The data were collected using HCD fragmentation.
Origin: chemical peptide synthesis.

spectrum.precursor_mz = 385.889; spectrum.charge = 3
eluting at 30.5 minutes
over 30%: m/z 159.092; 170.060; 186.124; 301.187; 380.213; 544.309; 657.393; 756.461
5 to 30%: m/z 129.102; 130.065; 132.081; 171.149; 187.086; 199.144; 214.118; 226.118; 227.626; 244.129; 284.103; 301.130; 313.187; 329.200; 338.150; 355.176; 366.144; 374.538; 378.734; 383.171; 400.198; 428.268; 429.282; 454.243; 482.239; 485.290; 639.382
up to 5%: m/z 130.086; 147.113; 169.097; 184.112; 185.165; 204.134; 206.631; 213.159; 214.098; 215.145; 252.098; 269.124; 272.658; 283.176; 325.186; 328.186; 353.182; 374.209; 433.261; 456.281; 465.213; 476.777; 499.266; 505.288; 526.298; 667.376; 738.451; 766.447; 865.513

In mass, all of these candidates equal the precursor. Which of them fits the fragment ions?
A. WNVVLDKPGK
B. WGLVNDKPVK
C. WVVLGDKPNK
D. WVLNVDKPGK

A. Matched fragment ions of the b and y series: 16 for A, 2 for B, 2 for C and 8 for D.

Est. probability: 0.99
Fragment ions: 147.11 (y1+) | 204.13 (y2+) | 301.19 (y3+) | 429.28 (y4+) | 215.15 (y4++) | 544.31 (y5+) | 272.66 (y5++) | 657.39 (y6+) | 329.20 (y6++) | 756.46 (y7+) | 378.73 (y7++) | 428.27 (y8++) | 485.29 (y9++) | 301.13 (b2+) | 400.20 (b3+) | 499.27 (b4+) | 129.10 (y1-H2O+) | 130.09 (y1-NH3+) | 186.12 (y2-H2O+) | 283.18 (y3-H2O+) | 206.63 (y4-NH3++) | 526.30 (y5-H2O+) | 639.38 (y6-H2O+) | 738.45 (y7-H2O+) | 476.78 (y9-NH3++) | 284.10 (b2-NH3+) | 383.17 (b3-NH3+) | 482.24 (b4-NH3+) | 380.21 (p-NH3+++) | 171.15 (VV-CO internal) | 185.17 (VL-CO internal) | 199.14 (VV internal) | 213.16 (VL internal) | 214.12 (NV internal) | 244.13 (DK internal) | 313.19 (NVV internal) | 328.19 (VLD internal) | 456.28 (VLDK internal) | 159.09 (W immonium)